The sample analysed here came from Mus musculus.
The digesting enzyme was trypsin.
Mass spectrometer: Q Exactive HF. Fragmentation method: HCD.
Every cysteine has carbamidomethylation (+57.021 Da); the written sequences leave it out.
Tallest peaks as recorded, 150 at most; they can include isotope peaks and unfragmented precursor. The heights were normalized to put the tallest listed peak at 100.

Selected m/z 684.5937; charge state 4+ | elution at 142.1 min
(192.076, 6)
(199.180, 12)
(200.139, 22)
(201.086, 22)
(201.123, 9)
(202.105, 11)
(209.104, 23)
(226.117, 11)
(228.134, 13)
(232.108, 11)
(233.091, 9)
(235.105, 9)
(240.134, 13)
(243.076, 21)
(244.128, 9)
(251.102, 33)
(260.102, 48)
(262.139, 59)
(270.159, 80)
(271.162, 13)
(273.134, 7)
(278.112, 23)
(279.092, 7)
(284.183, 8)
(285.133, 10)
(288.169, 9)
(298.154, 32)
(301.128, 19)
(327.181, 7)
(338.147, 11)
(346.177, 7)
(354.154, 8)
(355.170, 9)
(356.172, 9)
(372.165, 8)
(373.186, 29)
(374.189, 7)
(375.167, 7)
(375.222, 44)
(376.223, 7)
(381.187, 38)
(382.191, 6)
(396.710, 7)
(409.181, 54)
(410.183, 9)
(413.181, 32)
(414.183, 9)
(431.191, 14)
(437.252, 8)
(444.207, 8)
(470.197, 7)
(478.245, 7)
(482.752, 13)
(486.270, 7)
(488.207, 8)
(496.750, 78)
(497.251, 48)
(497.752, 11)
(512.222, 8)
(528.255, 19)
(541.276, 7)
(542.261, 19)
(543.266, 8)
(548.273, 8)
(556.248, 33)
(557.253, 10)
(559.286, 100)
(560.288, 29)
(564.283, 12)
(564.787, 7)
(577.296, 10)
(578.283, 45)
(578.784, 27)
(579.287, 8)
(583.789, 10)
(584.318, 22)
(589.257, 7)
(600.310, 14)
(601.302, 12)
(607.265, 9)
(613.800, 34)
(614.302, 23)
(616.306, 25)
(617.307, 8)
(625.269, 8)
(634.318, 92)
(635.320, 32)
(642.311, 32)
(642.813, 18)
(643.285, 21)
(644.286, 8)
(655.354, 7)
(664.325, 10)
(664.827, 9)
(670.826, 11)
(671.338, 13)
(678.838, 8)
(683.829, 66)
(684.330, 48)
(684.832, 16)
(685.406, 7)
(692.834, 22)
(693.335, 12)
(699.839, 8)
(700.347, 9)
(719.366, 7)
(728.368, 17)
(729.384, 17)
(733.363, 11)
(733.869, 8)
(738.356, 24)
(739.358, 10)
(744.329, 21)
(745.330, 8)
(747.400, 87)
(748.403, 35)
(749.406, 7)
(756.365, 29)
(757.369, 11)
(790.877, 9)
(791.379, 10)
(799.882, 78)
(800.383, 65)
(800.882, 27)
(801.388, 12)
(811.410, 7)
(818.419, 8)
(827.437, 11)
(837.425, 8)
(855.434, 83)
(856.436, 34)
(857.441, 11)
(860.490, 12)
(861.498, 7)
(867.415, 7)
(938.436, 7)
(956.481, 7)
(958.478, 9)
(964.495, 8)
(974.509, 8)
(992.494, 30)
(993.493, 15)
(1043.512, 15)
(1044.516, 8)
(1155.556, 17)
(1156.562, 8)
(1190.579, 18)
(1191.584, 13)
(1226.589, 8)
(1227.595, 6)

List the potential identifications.
AEAHFSLVHYAGTVDYNIIGW[+15.9949]LDK
Estimated probability: 0.90
Next best: none in contention

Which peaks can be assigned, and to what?
559.286 -> y4-H2O | 634.318 -> y5 | 747.400 -> y6 | 855.434 -> b8 | 799.882 -> b15++ | 496.750 -> b9++ | 800.383 -> b15++ isotope | 262.139 -> y2 | 409.181 -> b4 | 497.251 -> b9++ isotope | 260.102 -> internal GW[+15.9949] | 578.283 -> b10++ | 375.222 -> y3 | 381.187 -> a4 | 748.403 -> y6 isotope | 613.800 -> b11++ | 856.436 -> b8 isotope | 556.248 -> b5 | 635.320 -> y5 isotope | 642.311 -> b12++ | 992.494 -> b9 | 373.186 -> internal IGW[+15.9949] | 560.288 -> y4-H2O isotope | 756.365 -> b7 | 800.882 -> b15++ 2nd isotope | 578.784 -> b10++ isotope | 616.306 -> y5-H2O | 738.356 -> b7-H2O | 209.104 -> internal AH | 278.112 -> internal YN | 614.302 -> b11++ isotope | 692.834 -> b13++ | 200.139 -> internal NI-CO | 201.086 -> b2 | 643.285 -> b6 | 528.255 -> a5 | 301.128 -> internal HY | 642.813 -> b12++ isotope | 1155.556 -> b10 | 729.384 -> y6-H2O | 728.368 -> a7 | 993.493 -> b9 isotope | 431.191 -> internal W[+15.9949]LD | 228.134 -> internal NI | 693.335 -> b13++ isotope | 860.490 -> y7 | 801.388 -> b15++ 3rd isotope | 757.369 -> b7 isotope | 497.752 -> b9++ 2nd isotope | 232.108 -> internal GW[+15.9949]-CO | 338.147 -> internal EAH | 827.437 -> a8 | 733.363 -> b14-H2O++ | 857.441 -> b8 2nd isotope | 791.379 -> b15-H2O++ isotope | 557.253 -> b5 isotope | 739.358 -> b7-H2O isotope | 285.133 -> internal HF | 577.296 -> y4 | 201.123 -> internal SL | 410.183 -> b4 isotope | 356.172 -> internal AHF | 244.128 -> a3 | 790.877 -> b15-H2O++ | 235.105 -> internal FS | 625.269 -> b6-H2O | 1226.589 -> b11 | 372.165 -> internal HFS | 964.495 -> a9 | 354.154 -> internal HFS-H2O | 733.869 -> b14-H2O++ isotope | 437.252 -> internal SLVH | 644.286 -> b6 isotope | 579.287 -> b10++ 2nd isotope | 617.307 -> y5-H2O isotope | 1156.562 -> b10 isotope | 837.425 -> b8-H2O | 938.436 -> b17++ | 486.270 -> internal IIGW[+15.9949] | 376.223 -> y3 isotope | 273.134 -> internal HY-CO | 749.406 -> y6 2nd isotope | 861.498 -> y7 isotope | 374.189 -> internal IGW[+15.9949] isotope | 1227.595 -> b11 isotope | 382.191 -> a4 isotope

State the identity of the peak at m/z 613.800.
The signal at m/z 613.800 is annotated b11++: the first 11 residues (AEAHFSLVHYA), charge 2+.

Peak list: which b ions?
b2, b4, b5, b6, b7, b8, b9, b10, b11, b12, b13, b15 and b17.

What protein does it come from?
Myosin-4 (Myh4, Q5SX39), residues 576 to 599.

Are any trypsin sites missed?
Missed cleavages: none.